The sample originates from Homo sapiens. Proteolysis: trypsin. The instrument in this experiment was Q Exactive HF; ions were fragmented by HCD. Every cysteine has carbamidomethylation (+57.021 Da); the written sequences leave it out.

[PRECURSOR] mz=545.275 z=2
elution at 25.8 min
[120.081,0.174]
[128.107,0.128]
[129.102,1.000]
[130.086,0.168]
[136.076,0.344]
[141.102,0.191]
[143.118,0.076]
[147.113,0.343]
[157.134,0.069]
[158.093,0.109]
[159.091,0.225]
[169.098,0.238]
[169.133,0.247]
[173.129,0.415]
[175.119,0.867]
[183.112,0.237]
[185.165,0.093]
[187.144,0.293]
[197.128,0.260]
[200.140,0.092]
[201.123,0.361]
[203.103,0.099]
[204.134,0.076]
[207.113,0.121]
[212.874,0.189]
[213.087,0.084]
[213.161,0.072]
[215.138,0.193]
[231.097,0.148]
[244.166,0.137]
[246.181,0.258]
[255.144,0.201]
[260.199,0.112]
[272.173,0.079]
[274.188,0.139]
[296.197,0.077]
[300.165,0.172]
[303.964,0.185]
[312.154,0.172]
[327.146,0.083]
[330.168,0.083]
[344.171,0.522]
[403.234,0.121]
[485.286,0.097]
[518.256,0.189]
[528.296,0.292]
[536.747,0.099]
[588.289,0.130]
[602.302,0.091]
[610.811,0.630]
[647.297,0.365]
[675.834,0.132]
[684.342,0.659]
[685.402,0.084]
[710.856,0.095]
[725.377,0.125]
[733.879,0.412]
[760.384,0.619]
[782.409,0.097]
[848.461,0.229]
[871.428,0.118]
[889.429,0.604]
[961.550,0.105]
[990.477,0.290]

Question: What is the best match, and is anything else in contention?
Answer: VTELEDEVR (confidence 99%)

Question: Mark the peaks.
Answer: y1 175.119; y2 274.188; y3 403.234; y4 518.256; y5 647.297; y6 760.384; y7 889.429; y8 990.477; b2 201.123; b3 330.168; y1-NH3 158.093; y7-H2O 871.428; b2-H2O 183.112; b3-H2O 312.154; a2 173.129

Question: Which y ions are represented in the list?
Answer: y1, y2, y3, y4, y5, y6, y7 and y8.

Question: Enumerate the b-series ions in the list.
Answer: b2 and b3.

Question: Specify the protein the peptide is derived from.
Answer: WD repeat-containing protein 18 (WDR18, Q9BV38), residues 402 to 410.

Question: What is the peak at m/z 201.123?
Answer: At m/z 201.123: b2, corresponding to the first 2 residues (VT), charge 1+.